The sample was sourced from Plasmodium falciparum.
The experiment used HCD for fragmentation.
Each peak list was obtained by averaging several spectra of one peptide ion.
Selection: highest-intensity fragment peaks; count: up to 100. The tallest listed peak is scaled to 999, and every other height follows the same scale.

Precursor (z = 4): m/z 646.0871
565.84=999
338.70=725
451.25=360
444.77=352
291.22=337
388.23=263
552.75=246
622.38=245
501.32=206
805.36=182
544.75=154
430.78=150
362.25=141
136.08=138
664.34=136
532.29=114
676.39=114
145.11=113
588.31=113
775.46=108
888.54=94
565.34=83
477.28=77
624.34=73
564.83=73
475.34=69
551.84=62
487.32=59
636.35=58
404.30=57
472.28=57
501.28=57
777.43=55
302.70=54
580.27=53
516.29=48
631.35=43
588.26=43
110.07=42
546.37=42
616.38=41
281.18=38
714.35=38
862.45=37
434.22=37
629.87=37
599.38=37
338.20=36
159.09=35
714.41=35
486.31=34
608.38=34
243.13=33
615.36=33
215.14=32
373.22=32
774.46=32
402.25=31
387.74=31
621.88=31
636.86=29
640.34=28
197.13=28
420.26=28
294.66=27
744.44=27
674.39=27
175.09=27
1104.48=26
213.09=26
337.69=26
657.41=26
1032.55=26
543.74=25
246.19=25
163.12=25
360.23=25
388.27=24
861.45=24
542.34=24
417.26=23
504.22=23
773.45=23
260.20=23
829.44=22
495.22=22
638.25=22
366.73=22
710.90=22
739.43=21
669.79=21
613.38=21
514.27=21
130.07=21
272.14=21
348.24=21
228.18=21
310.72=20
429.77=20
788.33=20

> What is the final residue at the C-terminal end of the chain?
Lysine, written K.

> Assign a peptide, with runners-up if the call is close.
* (+144.10)-SGK(+144.10)DVLIEIYAPW(+15.99)C(+57.02)GHC(+57.02)K(+144.10), probability 0.99

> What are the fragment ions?
b(8)++ 565.84 | b(4)++ 338.70 | y(2)+ 451.25 | b(6)++ 444.77 | y(1)+ 291.22 | b(5)++ 388.23 | y(7)++ 552.75 | b(9)++ 622.38 | b(7)++ 501.32 | y(5)+ 805.36 | immonium Y 136.08 | b(4)+ 676.39 | tag ion 145.11 | y(3)+ 588.31 | b(5)+ 775.46 | b(6)+ 888.54 | y(8)++ 588.26 | immonium H 110.07 | b(3)++ 281.18 | y(2)-NH3+ 434.22 | immonium W 159.09 | int IE 243.13 | int IE-CO 215.14 | y(3)++ 294.66 | y(7)+ 1104.48 | y(6)++ 504.22 | b(11)++ 739.43 | y(9)++ 669.79 | b(9)-H2O++ 613.38 | y(5)-NH3+ 788.33